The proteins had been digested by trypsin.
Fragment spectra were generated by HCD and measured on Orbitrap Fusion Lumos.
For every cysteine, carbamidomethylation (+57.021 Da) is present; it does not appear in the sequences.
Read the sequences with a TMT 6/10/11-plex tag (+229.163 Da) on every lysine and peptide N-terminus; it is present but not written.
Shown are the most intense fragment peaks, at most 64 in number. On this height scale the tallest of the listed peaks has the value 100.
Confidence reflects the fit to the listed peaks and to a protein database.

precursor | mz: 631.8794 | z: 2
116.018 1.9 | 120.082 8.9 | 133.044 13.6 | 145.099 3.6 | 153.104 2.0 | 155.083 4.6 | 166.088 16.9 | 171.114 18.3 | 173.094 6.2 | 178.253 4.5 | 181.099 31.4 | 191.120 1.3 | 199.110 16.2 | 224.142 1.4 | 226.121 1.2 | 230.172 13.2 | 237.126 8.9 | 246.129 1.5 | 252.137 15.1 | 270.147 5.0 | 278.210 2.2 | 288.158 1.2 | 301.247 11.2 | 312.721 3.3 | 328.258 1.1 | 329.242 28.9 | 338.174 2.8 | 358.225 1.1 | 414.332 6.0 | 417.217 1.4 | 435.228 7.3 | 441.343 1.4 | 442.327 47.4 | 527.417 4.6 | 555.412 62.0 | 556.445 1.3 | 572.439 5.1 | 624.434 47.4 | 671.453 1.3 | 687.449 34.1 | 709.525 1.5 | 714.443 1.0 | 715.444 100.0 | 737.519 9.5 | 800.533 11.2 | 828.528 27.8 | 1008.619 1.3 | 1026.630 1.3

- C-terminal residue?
  Phenylalanine (F)

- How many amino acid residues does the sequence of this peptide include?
  It contains 9 residues.

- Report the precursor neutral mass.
  It comes to 1261.744 Da, via (m/z − 1.00728) × 2.

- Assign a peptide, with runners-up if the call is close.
  VILCIPTAF [99%]

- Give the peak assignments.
  120.082 [imm(F)] | 133.044 [imm(C(cam))] | 145.099 [internal-TA-CO] | 155.083 [internal-TA-H2O] | 166.088 [y(1)] | 171.114 [internal-PT-CO] | 173.094 [internal-TA] | 181.099 [internal-PT-H2O] | 199.110 [internal-PT] | 230.172 [whole tag] | 237.126 [y(2)] | 252.137 [internal-PTA-H2O] | 270.147 [internal-PTA] | 301.247 [a(1)] | 329.242 [b(1)] | 338.174 [y(3)] | 414.332 [a(2)] | 417.217 [y(4)-H2O] | 435.228 [y(4)] | 442.327 [b(2)] | 527.417 [a(3)] | 555.412 [b(3)] | 687.449 [a(4)] | 715.444 [b(4)] | 800.533 [a(5)] | 828.528 [b(5)] | 1008.619 [b(7)-H2O] | 1026.630 [b(7)]

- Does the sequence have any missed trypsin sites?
  It has none.

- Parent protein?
  Glutamine synthetase catalytic region (Dhaf_1327, B8G265), residues 138 to 146.